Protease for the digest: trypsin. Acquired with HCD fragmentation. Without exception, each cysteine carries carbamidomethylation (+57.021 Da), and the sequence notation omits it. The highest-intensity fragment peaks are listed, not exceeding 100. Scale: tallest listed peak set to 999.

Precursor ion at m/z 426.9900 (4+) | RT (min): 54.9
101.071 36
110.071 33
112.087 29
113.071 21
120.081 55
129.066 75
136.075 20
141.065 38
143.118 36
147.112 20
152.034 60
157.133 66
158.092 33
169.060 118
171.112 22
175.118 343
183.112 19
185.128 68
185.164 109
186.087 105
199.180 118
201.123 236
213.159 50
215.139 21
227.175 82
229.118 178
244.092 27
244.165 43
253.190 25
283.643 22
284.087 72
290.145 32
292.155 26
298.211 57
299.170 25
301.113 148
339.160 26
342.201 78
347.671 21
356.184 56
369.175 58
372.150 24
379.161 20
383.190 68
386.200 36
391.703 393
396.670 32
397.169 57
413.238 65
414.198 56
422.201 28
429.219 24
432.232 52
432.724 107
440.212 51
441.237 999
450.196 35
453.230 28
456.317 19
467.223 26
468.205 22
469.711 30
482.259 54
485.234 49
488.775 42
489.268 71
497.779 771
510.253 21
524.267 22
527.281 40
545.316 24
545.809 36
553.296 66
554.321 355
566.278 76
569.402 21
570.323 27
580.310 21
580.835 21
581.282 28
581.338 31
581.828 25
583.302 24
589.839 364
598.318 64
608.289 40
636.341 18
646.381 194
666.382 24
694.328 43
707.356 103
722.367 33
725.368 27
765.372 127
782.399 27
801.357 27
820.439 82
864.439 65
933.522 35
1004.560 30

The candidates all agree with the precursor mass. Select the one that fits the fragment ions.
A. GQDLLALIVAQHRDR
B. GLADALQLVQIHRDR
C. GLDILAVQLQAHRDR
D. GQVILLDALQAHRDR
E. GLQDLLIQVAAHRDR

A, namely GQDLLALIVAQHRDR. Matches among the b and y ions: 17 for A, 5 for B, 8 for C, 8 for D and 11 for E.

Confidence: 99%
Assigned peaks:
441.237,y7++
497.779,y8++
391.703,y6++
589.839,y10++
554.321,y9++
175.118,y1
201.123,internal DL-CO
646.381,y11++
229.118,internal DL
301.113,b3
765.372,y6-NH3
169.060,b2-NH3
199.180,internal LL-CO
185.164,internal IV-CO
432.724,y7-NH3++
186.087,b2
227.175,internal LL
342.201,internal DLL
566.278,y4-NH3
284.087,b3-NH3
489.268,y8-NH3++
185.128,internal LA
383.190,y6-NH3++
157.133,internal LA-CO
864.439,y7-NH3
413.238,internal DLLA
598.318,b6
298.211,internal LLA
397.169,b4-NH3
414.198,b4
356.184,y5++
432.232,y7-H2O++
213.159,internal IV
488.775,y8-H2O++
527.281,b5
101.071,Q immonium
545.809,y9-NH3++
143.118,internal VA-CO
386.200,a4
110.071,H immonium
158.092,a2
290.145,y2
112.087,R-NH3 immonium
782.399,y6
244.092,internal QD
570.323,a6
292.155,y4++
299.170,internal VAQ
583.302,y4
429.219,y3-NH3
545.316,y9-H2O++
171.112,internal VA
283.643,y4-NH3++
347.671,y5-NH3++
510.253,b5-NH3
580.310,b6-H2O
580.835,y10-H2O++